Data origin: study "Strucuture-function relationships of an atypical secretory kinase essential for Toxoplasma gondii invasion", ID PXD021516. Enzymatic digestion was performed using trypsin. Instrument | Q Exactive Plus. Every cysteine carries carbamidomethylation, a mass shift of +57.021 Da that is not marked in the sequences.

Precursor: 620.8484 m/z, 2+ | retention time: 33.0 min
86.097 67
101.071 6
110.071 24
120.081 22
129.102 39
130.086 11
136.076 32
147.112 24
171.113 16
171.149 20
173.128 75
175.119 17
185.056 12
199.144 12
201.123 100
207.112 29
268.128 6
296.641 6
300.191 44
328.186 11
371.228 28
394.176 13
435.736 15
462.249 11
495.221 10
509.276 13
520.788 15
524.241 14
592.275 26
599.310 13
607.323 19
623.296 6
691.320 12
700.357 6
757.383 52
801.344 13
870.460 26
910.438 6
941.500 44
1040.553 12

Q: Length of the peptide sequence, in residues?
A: 12 residues.

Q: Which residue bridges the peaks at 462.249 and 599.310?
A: Peak-to-peak difference 137.061; matches histidine (H), residue mass 137.059.

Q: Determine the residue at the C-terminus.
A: Lysine, K.

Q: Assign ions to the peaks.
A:
m/z 86.097: imm L/I
m/z 110.071: imm H
m/z 129.102: y1-H2O
m/z 130.086: y1-NH3
m/z 147.112: y1
m/z 171.113: internal VA
m/z 173.128: a2
m/z 201.123: b2
m/z 300.191: b3
m/z 371.228: b4
m/z 435.736: y8(2+)
m/z 462.249: y4
m/z 520.788: y10(2+)
m/z 599.310: y5
m/z 700.357: y6
m/z 757.383: y7
m/z 870.460: y8
m/z 941.500: y9
m/z 1040.553: y10

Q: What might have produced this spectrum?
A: SLVAIGTHDLSK - 99%

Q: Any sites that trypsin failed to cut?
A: Missed sites: 0.

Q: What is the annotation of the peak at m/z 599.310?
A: m/z: 599.310 | Ion: y5 | Description: the last 5 residues (HDLSK), charge 1+